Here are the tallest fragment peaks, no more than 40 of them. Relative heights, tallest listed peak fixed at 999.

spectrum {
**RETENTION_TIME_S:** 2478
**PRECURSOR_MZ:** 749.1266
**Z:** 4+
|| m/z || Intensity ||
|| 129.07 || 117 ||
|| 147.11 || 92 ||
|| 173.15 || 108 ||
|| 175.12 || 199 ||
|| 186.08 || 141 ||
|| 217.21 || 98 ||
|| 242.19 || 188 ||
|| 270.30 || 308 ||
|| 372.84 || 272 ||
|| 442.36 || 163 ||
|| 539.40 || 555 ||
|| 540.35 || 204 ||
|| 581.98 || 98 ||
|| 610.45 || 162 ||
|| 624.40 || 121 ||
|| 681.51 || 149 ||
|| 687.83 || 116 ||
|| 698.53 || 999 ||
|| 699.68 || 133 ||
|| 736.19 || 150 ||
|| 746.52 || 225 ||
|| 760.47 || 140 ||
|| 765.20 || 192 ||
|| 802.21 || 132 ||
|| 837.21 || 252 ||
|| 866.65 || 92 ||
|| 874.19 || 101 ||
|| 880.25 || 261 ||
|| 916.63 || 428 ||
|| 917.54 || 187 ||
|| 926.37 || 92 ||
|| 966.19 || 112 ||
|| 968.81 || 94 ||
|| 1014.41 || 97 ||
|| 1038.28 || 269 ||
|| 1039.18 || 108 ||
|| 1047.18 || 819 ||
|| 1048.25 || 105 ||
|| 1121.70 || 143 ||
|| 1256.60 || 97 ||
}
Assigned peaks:
175.12: y1
173.15: y3++
442.36: y4
539.40: y5
270.30: y5++
610.45: y6
681.51: y7
581.98: y12++
874.19: y17++
624.40: b13++
916.63: b18++
1121.70: b22++
540.35: y5 iso1
Leading candidate: VSAGR[Dimethyl]GSMSSGLEFVSHNPPSEAAAPPVAR
ID confidence: 25%

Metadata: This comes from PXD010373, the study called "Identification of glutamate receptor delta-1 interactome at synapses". Sample species: Mus musculus. Conditions of this sample: strain: Swiss; material: brain synaptic membrane fraction; time: postnatal day 15; extract: immunoprecipitation, on-bead tryptic digest. The protease used was trypsin. Mass spectrometer Orbitrap Fusion Lumos, fragmentation HCD. MS2 resolution: low (0.5 m/z tolerance).